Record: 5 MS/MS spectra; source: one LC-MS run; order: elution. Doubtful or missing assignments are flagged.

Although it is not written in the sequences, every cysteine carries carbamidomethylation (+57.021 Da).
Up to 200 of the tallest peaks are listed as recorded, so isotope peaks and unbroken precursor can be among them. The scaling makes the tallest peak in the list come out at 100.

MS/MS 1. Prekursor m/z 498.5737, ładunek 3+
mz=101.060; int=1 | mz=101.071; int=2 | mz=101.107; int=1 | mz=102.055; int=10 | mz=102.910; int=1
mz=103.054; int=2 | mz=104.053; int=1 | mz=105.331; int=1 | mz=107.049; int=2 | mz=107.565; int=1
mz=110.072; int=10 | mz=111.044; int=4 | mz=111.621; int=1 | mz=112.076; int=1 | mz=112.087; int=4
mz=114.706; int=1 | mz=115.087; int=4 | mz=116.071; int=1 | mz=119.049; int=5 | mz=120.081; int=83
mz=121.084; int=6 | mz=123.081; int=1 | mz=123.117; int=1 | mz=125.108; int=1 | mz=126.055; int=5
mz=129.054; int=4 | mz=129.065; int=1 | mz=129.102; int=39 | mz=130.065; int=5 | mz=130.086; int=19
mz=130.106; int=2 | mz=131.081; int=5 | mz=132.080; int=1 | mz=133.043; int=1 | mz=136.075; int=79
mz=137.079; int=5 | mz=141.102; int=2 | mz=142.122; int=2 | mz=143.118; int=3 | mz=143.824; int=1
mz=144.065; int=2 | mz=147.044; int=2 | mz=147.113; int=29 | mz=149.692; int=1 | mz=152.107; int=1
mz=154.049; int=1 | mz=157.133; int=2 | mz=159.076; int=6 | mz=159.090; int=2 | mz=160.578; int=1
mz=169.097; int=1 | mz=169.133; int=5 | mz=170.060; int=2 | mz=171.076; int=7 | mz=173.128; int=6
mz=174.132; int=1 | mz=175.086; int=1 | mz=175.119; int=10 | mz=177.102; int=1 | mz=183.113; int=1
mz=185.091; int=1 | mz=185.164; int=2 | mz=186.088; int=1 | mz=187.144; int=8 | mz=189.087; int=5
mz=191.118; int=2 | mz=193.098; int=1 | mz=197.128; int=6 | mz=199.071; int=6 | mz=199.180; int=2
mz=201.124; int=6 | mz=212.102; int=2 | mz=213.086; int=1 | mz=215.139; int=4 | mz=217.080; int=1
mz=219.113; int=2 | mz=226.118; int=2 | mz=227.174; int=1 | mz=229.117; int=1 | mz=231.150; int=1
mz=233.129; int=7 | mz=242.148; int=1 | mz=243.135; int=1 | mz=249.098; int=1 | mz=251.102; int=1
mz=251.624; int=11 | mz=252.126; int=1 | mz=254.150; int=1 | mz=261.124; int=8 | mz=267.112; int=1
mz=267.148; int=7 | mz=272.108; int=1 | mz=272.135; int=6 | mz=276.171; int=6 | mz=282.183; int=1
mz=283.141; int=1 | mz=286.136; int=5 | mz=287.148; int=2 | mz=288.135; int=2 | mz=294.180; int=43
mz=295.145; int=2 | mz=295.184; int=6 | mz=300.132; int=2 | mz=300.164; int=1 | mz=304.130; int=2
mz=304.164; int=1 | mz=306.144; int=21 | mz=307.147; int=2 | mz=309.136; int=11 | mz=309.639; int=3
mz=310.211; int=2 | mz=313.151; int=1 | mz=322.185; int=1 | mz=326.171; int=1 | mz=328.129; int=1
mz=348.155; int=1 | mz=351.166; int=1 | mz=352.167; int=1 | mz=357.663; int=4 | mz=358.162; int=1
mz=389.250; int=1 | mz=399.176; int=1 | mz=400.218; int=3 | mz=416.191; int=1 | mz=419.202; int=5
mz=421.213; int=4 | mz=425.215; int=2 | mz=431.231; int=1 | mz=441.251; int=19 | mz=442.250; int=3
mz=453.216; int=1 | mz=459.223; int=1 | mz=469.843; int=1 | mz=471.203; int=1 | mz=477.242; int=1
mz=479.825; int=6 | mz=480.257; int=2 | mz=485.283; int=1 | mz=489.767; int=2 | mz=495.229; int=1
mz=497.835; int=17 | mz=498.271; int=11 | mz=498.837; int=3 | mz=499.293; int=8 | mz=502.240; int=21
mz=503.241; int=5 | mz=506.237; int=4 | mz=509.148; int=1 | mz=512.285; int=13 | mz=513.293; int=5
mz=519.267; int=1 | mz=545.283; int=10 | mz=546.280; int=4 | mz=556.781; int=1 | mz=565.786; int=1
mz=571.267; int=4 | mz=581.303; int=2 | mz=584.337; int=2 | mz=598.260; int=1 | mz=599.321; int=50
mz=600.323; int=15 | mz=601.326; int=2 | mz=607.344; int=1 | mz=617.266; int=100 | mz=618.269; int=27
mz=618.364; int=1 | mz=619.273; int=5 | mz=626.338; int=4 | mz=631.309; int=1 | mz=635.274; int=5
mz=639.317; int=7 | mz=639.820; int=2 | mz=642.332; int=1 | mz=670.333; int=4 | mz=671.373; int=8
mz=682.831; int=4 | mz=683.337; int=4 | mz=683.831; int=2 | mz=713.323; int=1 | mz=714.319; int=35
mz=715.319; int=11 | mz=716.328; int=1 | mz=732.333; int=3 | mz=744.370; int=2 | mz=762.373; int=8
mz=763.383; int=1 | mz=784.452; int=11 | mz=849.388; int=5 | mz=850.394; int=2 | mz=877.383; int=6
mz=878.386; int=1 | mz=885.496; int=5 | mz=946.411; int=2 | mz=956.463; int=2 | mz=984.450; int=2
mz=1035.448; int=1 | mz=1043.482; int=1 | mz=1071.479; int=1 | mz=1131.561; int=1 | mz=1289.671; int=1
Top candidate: ESFRDPYSAFFK - 0.99
Labelled peaks: b5-18 (617.266); Imm-F (120.081); Imm-Y (136.075); y5 (599.321); y2 (294.180); y1-18 (129.102); b6-18 (714.319); y1 (147.113); b5-18 13C (618.269); b4-18 (502.240); SAF internal (306.144); y1-17 (130.086); y3 (441.251); y5 13C (600.323); y4 (512.285); b5-18(2+) (309.136); b6-18 13C (715.319); b4-18(2+) (251.624); a1 (102.055); y6 (762.373); PY internal (261.124); FF-28 internal (267.148); PY-28 internal (233.129); y10(2+) (639.317); Imm-F 13C (121.084); RD internal (272.135); SA internal (159.076); y2 13C (295.184); y2-18 (276.171); b2-18 (199.071); b7-18 (877.383); SA-28 internal (131.081); y4 13C (513.293); b5 (635.274); FRD internal (419.202); Imm-Y 13C (137.079); b4-18 13C (503.241); b5-18 13C2 (619.273); a2 (189.087); b6-18(2+) (357.663); y11(2+) (682.831); Imm-R-17 (112.087); y11(2+) 13C (683.337); y7-18(2+) (421.213); SFRD internal (506.237); b5-18(2+) 13C (309.639); b6 (732.333); y3 13C (442.250); AF internal (219.113); y10(2+) 13C (639.820); SAF internal 13C (307.147); y5-18 (581.303); y1-18 13C (130.106); FF internal (295.145); y8-18 (956.463); y6-18 (744.370); y5 13C2 (601.326); AF-28 internal (191.118); SAF-18 internal (288.135); b2 (217.080); y5(2+) (300.164); b6-18 13C2 (716.328); PYS internal (348.155); YS internal (251.102); y6 13C (763.383); y9(2+) (565.786); b9-18 (1035.448); y9-18(2+) (556.781); DP-28 internal (185.091); Imm-K (101.107); b7-18 13C (878.386); PYSAFF internal (713.323); b4-18(2+) 13C (252.126); b6-18(2+) 13C (358.162); DP internal (213.086)

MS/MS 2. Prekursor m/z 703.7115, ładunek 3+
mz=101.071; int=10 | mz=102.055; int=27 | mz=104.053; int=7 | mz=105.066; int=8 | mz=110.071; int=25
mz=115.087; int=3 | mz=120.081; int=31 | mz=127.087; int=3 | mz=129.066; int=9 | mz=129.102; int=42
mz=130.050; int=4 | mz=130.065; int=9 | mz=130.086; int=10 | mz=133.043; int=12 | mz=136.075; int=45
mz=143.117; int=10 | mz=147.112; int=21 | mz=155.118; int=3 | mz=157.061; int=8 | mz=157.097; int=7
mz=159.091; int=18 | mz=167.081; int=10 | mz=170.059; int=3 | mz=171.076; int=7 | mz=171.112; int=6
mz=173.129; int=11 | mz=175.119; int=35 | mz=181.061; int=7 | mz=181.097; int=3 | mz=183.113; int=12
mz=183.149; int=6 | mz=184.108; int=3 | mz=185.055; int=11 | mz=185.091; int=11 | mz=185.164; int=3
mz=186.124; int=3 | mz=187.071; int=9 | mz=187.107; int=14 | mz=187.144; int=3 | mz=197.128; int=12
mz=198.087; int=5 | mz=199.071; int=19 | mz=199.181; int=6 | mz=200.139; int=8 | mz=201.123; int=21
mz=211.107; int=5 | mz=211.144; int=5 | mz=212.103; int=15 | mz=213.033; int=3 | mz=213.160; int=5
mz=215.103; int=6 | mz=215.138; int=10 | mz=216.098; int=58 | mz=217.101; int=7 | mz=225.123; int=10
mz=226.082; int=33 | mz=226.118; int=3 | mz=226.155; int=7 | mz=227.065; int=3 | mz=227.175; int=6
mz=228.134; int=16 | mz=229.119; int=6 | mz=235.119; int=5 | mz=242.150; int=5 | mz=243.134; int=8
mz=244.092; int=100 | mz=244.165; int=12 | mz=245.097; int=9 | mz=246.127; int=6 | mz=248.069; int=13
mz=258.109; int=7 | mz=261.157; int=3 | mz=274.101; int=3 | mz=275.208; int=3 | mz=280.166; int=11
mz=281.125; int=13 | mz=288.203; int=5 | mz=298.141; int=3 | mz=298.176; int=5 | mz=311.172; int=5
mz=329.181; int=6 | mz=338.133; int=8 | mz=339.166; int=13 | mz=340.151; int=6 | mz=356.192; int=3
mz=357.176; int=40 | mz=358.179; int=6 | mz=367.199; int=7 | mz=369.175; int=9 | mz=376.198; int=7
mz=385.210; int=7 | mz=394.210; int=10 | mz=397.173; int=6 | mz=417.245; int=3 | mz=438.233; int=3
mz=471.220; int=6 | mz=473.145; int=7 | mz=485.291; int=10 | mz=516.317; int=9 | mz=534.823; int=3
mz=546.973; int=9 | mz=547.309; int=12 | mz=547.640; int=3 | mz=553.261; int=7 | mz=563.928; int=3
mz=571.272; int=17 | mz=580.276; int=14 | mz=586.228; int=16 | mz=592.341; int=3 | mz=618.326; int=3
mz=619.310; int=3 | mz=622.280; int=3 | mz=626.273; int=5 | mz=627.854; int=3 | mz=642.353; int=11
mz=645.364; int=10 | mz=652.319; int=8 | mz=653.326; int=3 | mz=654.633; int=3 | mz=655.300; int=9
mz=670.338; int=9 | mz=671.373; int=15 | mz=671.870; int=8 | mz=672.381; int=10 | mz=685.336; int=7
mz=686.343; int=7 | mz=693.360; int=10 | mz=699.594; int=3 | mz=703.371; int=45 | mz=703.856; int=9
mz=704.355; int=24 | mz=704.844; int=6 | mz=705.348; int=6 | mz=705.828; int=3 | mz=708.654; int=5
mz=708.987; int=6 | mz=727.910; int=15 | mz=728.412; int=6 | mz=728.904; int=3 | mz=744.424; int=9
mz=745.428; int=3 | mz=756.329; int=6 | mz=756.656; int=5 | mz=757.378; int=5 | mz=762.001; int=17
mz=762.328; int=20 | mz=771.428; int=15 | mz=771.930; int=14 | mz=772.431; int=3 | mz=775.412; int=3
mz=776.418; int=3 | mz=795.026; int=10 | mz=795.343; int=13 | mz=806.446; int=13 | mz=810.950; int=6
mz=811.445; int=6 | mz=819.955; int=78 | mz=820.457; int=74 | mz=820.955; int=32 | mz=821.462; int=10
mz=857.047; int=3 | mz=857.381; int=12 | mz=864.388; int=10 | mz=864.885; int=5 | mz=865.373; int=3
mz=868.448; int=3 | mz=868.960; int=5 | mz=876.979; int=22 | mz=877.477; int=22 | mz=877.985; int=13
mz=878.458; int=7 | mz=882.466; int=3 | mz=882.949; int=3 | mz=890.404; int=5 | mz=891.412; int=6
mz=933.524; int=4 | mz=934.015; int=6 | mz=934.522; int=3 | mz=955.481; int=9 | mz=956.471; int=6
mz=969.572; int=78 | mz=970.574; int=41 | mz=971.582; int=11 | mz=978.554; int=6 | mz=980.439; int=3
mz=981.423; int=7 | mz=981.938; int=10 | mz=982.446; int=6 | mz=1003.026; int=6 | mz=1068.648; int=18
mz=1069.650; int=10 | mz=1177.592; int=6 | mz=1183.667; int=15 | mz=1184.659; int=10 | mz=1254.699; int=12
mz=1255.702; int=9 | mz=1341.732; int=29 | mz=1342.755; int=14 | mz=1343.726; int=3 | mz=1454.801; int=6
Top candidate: NEINPSLSADVPKVEVLER - 0.99
Labelled peaks: b2 (244.092); y15(2+) (819.955); y8 (969.572); y15(2+) 13C (820.457); a2 (216.098); y8 13C (970.574); b3 (357.176); y1 (175.119); b2-18 (226.082); y15(2+) 13C2 (820.955); y12 (1341.732); Imm-E (102.055); y16(2+) (876.979); y16(2+) 13C (877.477); SL internal (201.123); y9 (1068.648); PSLSAD internal (571.272); IN internal (228.134); NP internal (212.103); y10 (1183.667); y14(2+) (771.428); y13(2+) (727.910); y12(2+) (671.373); y14(2+) 13C (771.930); DV-28 internal (187.107); y16(2+) 13C2 (877.985); b3-18 (339.166); y11 (1254.699); SL-18 internal (183.113); VP internal (197.128); PSL-18 internal (280.166); PS internal (185.091); y8 13C2 (971.582); SL-28 internal (173.129); EI-18 internal (225.123); PS-18 internal (167.081); EI-28 internal (215.138); y15(2+) 13C3 (821.462); y5 (645.364); y8(2+) (485.291); y9 13C (1069.650); y6 (744.424); y4 (516.317); y11 13C (1255.702); b2 13C (245.097); b6 (655.300); AD internal (187.071); IN-28 internal (200.139); y12(2+) 13C (671.870); EI internal (243.134); PS-28 internal (157.097); PK internal (226.155); PSLS internal (385.210); a2 13C (217.101); DV internal (215.103); y13 (1454.801); b3-17 (340.151); y15-18(2+) (810.950); y13(2+) 13C (728.412); y15-18(2+) 13C (811.445); a3 (329.181); b4 (471.220); VE internal (229.119); b3 13C (358.179); VL internal (213.160); PSL internal (298.176); VE-18 internal (211.107); y17(2+) (933.524); y9(2+) (534.823); y3 (417.245); SAD internal (274.101); y14(2+) 13C2 (772.431); b2-17 (227.065); y11(2+) (627.854); VL-28 internal (185.164); y6 13C (745.428); NP-28 internal (184.108); y10(2+) (592.341)

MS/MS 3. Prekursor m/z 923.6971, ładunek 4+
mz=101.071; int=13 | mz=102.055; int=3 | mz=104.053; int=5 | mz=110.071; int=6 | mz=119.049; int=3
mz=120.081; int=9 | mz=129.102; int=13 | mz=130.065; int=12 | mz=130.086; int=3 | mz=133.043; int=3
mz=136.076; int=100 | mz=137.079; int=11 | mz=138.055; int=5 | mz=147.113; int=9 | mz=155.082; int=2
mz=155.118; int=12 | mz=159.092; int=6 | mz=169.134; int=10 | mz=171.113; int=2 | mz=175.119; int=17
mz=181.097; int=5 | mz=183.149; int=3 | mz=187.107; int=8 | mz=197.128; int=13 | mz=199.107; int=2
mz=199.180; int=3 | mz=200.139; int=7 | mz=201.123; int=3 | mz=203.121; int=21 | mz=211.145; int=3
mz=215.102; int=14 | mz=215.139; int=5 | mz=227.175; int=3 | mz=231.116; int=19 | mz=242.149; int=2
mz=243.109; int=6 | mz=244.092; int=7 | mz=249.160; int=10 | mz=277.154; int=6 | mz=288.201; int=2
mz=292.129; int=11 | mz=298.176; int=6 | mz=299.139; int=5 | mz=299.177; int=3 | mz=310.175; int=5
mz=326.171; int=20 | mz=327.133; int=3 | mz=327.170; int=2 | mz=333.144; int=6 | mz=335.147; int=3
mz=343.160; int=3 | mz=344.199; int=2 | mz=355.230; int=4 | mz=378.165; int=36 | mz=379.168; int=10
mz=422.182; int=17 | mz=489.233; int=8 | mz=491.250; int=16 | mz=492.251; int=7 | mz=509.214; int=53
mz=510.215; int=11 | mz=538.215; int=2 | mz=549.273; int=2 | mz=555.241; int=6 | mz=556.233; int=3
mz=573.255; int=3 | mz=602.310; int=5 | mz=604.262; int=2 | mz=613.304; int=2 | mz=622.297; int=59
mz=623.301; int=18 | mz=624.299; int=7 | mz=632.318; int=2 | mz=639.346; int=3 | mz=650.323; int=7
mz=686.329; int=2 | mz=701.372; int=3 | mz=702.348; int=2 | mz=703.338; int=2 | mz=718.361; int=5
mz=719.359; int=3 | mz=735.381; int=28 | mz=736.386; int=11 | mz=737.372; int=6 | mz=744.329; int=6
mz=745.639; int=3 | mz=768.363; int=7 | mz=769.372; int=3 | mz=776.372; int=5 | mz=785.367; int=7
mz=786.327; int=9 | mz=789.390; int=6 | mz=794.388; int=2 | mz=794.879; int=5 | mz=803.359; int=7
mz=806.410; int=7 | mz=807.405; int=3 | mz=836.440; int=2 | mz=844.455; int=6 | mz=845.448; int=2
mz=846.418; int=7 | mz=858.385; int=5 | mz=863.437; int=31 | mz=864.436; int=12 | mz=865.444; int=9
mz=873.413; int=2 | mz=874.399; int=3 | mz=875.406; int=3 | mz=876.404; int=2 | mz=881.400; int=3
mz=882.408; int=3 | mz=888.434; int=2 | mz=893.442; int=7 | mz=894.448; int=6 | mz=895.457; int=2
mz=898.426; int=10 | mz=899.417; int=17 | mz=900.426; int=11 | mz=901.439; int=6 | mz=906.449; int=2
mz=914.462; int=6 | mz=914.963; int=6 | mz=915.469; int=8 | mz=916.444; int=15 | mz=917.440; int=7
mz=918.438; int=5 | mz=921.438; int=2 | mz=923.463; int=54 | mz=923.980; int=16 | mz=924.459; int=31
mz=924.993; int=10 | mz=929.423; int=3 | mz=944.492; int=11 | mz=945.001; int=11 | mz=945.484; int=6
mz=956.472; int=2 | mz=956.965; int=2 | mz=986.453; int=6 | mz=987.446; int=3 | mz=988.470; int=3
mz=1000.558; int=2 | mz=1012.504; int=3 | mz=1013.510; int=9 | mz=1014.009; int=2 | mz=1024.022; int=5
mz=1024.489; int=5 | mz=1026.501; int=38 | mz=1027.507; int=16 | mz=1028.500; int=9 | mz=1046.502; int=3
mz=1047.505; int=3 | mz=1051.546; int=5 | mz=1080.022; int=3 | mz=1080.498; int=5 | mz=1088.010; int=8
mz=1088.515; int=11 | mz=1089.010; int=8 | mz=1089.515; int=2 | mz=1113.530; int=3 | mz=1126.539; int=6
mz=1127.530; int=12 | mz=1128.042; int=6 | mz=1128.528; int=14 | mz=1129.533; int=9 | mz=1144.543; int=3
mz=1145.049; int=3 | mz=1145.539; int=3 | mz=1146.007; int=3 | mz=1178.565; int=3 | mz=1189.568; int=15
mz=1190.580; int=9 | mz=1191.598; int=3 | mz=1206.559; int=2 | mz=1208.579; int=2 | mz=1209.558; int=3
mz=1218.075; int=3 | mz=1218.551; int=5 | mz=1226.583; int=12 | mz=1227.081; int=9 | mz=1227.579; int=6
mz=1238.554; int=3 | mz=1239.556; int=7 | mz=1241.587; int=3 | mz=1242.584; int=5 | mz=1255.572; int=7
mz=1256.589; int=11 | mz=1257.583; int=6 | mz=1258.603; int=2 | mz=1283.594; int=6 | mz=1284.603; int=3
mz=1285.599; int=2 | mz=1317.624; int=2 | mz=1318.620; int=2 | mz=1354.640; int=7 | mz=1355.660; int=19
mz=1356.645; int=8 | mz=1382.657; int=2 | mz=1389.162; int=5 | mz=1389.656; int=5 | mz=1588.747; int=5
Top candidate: VMIDNETLPVEYLGGKPLCMNQYYQILSSCR - 0.90
Labelled peaks: Imm-Y (136.076); y5 (622.297); y4 (509.214); y8 (1026.501); y7 (863.437); y6 (735.381); a2 (203.121); PVE internal (326.171); b2 (231.116); y5 13C (623.301); b8-17 (899.417); y1 (175.119); y3 (422.182); y8 13C (1027.507); b8 (916.444); y9 (1189.568); PV internal (197.128); Imm-Q (101.071); y7 13C (864.436); y6 13C (736.386); Imm-Y 13C (137.079); y18(2+) 13C (1088.515); QY internal (292.129); b8-17 13C (900.426); y4 13C (510.215); PV-28 internal (169.134); b8-18 (898.426); YL-28 internal (249.160); b7-17 (786.327); y9 13C (1190.580); y7 13C2 (865.444); y18(2+) (1088.010); PVEY internal (489.233); y18(2+) 13C2 (1089.010); y7-17 (846.418); b8 13C (917.440); y5 13C2 (624.299); NE internal (244.092); b7 (803.359); YL internal (277.154); NQ internal (243.109); y6-17 (718.361); Imm-M (104.053); TL internal (215.139); YY-28 internal (299.139); b8 13C2 (918.438); IL-28 internal (199.180); IDN internal (343.160); IL internal (227.175); y6-17 13C (719.359); YY internal (327.133); LS internal (201.123); y19(2+) (1144.543); y2 (335.147); Imm-C(cam) (133.043); LP internal (211.145); Imm-E (102.055); LP-28 internal (183.149); y19(2+) 13C (1145.049); LG internal (171.113); QI internal (242.149); y18(2+) 13C3 (1089.515); y10 13C (1318.620); y10 (1317.624); b3 (344.199)

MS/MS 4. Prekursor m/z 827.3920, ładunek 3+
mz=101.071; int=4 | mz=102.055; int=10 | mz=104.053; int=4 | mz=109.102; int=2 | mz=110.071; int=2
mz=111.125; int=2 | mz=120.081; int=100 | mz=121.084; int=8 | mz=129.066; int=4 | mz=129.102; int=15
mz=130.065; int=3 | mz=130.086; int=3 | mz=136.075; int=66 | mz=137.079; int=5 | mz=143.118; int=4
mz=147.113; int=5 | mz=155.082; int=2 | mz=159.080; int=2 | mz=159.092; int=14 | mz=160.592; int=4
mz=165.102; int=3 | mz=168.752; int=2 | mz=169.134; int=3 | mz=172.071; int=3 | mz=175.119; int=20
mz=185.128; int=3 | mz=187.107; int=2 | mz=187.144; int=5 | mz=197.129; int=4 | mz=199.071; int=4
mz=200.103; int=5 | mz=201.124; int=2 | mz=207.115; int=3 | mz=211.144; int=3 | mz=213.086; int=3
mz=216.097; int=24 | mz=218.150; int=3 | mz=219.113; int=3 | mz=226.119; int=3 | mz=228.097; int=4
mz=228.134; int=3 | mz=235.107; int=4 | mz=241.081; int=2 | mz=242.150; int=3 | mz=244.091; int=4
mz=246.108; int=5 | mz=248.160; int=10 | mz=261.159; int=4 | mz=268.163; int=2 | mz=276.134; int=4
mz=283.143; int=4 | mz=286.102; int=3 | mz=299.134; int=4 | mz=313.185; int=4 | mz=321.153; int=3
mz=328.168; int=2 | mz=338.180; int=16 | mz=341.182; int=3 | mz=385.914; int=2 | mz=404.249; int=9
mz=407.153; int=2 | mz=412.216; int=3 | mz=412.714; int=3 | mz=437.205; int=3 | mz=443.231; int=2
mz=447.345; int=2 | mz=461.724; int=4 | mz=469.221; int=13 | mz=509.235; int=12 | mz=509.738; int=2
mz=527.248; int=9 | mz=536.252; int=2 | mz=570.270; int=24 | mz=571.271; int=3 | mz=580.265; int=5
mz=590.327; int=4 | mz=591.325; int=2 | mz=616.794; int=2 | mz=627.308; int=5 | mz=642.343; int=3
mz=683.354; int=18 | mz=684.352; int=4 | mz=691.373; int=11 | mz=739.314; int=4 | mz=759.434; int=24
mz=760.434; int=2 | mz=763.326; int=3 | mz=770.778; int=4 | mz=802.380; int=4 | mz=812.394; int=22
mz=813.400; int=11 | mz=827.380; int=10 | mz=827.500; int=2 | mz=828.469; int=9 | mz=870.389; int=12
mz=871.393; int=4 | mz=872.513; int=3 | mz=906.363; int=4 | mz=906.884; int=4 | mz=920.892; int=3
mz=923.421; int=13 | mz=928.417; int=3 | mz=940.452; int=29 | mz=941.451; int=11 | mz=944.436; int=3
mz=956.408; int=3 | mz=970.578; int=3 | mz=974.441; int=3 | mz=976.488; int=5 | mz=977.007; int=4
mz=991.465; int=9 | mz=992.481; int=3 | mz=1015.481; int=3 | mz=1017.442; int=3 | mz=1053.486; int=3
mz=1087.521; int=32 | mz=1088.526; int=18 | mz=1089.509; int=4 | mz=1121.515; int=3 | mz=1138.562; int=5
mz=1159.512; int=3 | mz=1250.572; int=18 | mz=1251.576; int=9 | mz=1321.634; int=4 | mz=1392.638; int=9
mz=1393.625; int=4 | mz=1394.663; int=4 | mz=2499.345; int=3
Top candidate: TNPSNIN[+0.9840]QFAAAYFQELTMYR - 0.70 or TNPSNINQ[+0.9840]FAAAYFQELTMYR - 0.30
Labelled peaks for the leading candidate: Imm-F (120.081); Imm-Y (136.075); y8 (1087.521); y7 (940.452); y4 (570.270); b2 (216.097); y6 (812.394); y1 (175.119); y8 13C (1088.526); y5 (683.354); y9 (1250.572); y2 (338.180); y3 (469.221); y7-17 (923.421); b8 (870.389); y6 13C (813.400); y7 13C (941.451); Imm-E (102.055); y11 (1392.638); y9 13C (1251.576); Imm-F 13C (121.084); b6 (627.308); Imm-Y 13C (137.079); N[+0.9840]Q internal (244.091); y10 (1321.634); QF internal (276.134); Imm-M (104.053); Imm-Q (101.071); y5 13C (684.352); y7-18(2+) (461.724); b2-17 (199.071); b8 13C (871.393); AY internal (235.107); b13 (1393.625); NPS internal (299.134); b11 (1159.512); NI internal (228.134); b9 (1017.442); PSNI internal (412.216); y4 13C (571.271); y2-17 (321.153); FA internal (219.113); y9-18(2+) (616.794)

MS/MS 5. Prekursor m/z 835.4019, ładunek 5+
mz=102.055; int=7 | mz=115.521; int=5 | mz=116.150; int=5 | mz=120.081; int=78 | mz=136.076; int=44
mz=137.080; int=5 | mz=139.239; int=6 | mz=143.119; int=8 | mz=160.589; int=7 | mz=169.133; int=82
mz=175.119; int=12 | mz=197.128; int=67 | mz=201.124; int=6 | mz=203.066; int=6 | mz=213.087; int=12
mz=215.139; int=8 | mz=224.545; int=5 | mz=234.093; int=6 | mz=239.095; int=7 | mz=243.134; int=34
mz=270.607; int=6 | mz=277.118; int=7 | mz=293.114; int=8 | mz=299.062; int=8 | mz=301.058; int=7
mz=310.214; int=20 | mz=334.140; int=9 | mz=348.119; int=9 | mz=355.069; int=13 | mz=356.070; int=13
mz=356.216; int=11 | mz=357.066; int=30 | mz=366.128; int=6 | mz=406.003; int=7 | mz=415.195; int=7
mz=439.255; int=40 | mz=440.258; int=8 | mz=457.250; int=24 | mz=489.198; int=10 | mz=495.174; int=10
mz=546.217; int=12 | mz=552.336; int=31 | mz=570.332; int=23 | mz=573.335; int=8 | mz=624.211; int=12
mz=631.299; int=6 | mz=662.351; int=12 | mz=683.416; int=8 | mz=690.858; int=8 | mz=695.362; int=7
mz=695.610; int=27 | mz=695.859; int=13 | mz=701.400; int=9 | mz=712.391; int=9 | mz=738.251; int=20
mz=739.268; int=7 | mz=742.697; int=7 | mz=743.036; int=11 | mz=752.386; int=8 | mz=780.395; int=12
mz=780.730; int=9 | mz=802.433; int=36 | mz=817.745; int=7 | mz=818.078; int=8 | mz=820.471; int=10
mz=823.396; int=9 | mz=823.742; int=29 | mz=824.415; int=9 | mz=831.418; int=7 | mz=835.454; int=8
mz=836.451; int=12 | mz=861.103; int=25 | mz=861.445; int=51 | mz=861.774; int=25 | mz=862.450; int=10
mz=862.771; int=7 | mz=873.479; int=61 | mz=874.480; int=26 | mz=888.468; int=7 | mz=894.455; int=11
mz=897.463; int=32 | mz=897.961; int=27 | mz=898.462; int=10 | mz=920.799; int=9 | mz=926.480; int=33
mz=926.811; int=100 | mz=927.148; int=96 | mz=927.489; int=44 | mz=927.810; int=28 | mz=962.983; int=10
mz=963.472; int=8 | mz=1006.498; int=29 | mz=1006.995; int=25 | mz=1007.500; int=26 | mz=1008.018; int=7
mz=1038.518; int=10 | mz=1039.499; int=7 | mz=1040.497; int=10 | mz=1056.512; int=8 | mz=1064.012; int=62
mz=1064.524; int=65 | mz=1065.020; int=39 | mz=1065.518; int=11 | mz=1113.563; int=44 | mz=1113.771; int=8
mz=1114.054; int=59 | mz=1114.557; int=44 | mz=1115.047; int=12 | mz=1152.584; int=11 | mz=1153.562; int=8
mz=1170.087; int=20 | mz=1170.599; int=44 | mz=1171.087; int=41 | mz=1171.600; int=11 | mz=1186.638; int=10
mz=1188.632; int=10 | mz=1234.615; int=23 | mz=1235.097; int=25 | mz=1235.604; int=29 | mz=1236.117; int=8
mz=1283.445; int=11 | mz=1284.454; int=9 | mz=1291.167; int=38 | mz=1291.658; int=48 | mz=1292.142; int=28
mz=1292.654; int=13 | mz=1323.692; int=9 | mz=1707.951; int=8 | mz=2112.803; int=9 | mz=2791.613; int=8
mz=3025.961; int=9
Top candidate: DSYEENPDFEGIPVLELVDSMANWVHHTQHILPQGR - 0.99
Labelled peaks: y24(3+) 13C (926.811); y24(3+) 13C2 (927.148); Imm-F (120.081); y18(2+) (1064.012); y22(3+) 13C (861.445); y22(2+) 13C (1291.658); y24(3+) 13C3 (927.489); y20(2+) 13C (1170.599); Imm-Y (136.076); PVLE internal (439.255); y22(2+) (1291.167); y24(3+) (926.480); y15(2+) (897.463); PVLEL internal (552.336); y17(2+) (1006.498); y15(2+) 13C (897.961); y17(2+) 13C2 (1007.500); y22(3+) (861.103); y17(2+) 13C (1006.995); y22(3+) 13C2 (861.774); y4 (457.250); y21(2+) (1234.615); y5 (570.332); b6 (738.251); y20(2+) (1170.087); y1 (175.119); b5 (624.211); PDFEG internal (546.217); y11(2+) (662.351); y20(3+) (780.395); y19(3+) 13C (743.036); LEL internal (356.216); y16(2+) (962.983); y7 (820.471); y10 (1186.638); b4 (495.174); y15(2+) 13C2 (898.462); PDFE internal (489.198); b3-18 (348.119); y11 (1323.692); FEG internal (334.140); y20(3+) 13C (780.730); PVLE internal 13C (440.258); y6 (683.416); y19(3+) (742.697); y15-18(2+) (888.468); Imm-E (102.055); b3 (366.128); b2 (203.066); Imm-Y 13C (137.080)

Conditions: Organism(s): Homo sapiens. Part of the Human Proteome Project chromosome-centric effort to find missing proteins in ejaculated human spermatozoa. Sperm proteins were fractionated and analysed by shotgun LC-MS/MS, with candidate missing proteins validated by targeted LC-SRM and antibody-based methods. Sample details: material: ejaculated spermatozoa. Enzymatic digestion was performed using trypsin. Fragmentation used: HCD.